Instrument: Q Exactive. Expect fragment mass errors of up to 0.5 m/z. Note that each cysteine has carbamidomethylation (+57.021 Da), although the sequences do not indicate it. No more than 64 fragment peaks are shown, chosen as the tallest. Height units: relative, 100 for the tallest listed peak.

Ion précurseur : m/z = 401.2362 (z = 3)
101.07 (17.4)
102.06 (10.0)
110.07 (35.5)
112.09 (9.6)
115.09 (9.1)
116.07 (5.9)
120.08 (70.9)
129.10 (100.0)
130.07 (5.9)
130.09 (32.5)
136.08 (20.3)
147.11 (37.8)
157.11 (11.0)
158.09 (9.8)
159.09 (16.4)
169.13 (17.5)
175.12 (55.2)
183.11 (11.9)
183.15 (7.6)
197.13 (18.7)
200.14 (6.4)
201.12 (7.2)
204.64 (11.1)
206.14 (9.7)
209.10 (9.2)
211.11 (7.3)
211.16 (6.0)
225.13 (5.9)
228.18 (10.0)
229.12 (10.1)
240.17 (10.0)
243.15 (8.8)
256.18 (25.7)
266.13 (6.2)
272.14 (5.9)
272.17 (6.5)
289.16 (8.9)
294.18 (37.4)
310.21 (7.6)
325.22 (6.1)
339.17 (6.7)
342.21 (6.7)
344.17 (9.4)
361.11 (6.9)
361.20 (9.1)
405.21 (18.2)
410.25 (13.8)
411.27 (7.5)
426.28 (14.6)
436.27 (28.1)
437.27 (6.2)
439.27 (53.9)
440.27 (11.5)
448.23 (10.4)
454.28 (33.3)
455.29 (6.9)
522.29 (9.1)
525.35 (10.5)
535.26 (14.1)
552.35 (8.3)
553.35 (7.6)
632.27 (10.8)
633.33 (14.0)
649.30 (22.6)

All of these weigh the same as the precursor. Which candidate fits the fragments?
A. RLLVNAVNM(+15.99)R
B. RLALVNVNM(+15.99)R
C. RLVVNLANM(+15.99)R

RLALVNVNM(+15.99)R, choice B. Matching the b and y ions to the spectrum gives 6 for A, 8 for B and 4 for C.

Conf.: good, 90%
Ion assignments:
a_1: 129.10
y_1-H2O: 157.11
y_1: 175.12
a_4: 426.28
y_3 or b_4-H2O: 436.27
b_4: 454.28
b_4 isotope: 455.29
y_4: 535.26
y_5: 649.30